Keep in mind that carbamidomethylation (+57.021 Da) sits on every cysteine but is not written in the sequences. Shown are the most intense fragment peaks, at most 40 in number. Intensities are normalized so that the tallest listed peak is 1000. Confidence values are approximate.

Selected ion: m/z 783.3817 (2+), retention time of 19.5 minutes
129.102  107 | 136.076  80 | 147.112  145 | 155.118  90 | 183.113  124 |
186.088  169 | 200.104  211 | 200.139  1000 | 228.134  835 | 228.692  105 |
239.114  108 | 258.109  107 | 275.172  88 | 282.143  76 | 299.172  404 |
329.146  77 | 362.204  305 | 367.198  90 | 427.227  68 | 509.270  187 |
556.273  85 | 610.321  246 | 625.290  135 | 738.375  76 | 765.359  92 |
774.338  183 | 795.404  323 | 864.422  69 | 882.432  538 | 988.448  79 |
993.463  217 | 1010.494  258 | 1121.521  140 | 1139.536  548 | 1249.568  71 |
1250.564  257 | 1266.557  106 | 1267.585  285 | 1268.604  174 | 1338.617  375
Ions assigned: 147.11 is y1 +K, 275.17 is y2 +Q, 362.20 is y3 +S, 509.27 is y4 +F, 610.32 is y5 +T, 738.38 is y6 +Q, 795.40 is y7 +G, 882.43 is y8 +S, 1010.49 is y9 +Q, 1139.54 is y10 +E, 1267.59 is y11 +Q, 1338.62 is y12 +A, 228.13 is b2 +NL, 299.17 is b3 +A, 427.23 is b4 +Q, 556.27 is b5 +E, 129.10 is y1-H2O, 864.42 is y8-H2O, 993.46 is y9-NH3, 1121.52 is y10-H2O, 1249.57 is y11-H2O, 1250.56 is y11-NH3, 625.29 is y11-H2O++, 282.14 is b3-NH3, 200.14 is a2, 186.09 is int GQ, 200.10 is int AQ, 258.11 is int QE, 329.15 is int AQE
Top hit: NLAQEQSGQTFSQK, probability 0.99
Modified residues: none; Error: +0.4 ppm; Matched intensity: 86%; Bonds covered: 12 of 13; Residues whose order the peaks leave open: N1-L2

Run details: Proteins were digested with trypsin. These are HCD spectra acquired on Q Exactive HF.